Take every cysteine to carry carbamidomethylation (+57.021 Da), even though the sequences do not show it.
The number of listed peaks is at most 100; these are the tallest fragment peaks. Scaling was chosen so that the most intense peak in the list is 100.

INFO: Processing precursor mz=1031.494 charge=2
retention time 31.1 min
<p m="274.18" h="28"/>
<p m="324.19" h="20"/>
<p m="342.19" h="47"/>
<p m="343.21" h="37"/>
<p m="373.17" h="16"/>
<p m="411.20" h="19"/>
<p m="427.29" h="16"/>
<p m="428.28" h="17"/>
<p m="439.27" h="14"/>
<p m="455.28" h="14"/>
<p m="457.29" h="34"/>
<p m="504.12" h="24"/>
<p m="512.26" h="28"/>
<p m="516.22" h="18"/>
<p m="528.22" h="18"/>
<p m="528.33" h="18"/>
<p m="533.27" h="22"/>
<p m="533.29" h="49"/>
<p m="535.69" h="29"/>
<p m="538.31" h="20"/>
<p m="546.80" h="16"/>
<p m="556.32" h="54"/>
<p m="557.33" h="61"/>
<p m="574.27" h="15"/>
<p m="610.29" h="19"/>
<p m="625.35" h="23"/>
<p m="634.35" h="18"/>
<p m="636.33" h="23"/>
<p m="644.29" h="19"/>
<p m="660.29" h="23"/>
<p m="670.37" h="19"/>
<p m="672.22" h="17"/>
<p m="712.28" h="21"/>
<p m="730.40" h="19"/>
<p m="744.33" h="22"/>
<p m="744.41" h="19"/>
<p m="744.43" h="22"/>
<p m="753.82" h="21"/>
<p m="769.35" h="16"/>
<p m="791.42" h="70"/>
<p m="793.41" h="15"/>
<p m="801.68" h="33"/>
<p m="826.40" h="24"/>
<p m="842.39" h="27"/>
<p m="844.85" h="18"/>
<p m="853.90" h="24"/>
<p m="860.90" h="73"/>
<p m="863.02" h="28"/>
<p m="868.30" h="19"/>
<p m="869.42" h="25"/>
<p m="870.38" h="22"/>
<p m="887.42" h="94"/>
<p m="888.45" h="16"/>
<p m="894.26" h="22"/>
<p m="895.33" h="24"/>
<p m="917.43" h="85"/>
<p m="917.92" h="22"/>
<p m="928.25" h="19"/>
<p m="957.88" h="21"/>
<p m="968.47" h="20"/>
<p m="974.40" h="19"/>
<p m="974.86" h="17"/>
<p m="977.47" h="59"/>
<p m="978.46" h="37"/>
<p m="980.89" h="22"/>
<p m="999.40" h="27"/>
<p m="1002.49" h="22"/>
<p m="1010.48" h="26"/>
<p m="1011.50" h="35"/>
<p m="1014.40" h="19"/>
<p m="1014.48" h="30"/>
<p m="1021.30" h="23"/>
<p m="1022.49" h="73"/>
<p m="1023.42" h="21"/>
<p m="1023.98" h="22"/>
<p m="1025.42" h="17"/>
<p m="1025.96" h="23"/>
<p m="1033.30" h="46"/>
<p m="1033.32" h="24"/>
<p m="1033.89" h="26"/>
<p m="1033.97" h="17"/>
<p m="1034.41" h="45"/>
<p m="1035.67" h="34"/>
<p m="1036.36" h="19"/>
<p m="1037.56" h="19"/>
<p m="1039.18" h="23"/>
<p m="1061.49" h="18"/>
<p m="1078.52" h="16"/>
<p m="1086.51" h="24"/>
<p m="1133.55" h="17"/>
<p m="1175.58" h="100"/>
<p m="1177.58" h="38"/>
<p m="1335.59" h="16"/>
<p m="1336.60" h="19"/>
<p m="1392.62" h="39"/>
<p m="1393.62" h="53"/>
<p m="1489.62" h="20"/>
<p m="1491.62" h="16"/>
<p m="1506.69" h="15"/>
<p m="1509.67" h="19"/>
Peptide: EVILTNGCPTGESK[Carbamyl]CVVR, moderate, 80%
Neutral mass: 2060.973 Da
Peak annotations: 274.18 y2, 324.19 b3-H2O, 342.19 b3, 427.29 a4, 455.28 b4, 533.29 y4, 538.31 b5-H2O, 556.32 b5, 670.37 b6, 791.42 y6, 860.90 y15++, 869.42 b8-H2O, 870.38 b8-NH3, 887.42 b8, 917.43 y16++, 977.47 y8, 1022.49 precursor-H2O++, 1061.49 y9-NH3, 1078.52 y9, 1175.58 y10, 1335.59 y11, 1336.60 y11 isotope, 1392.62 y12, 1393.62 y12 isotope, 1489.62 y13-NH3, 1506.69 y13

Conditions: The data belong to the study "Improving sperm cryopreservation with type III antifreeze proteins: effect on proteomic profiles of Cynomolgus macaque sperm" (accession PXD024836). Conditions of this sample: organism: Macaca fascicularis; material: sperm. Enzyme used for proteolysis: trypsin. Instrument | timsTOF Pro.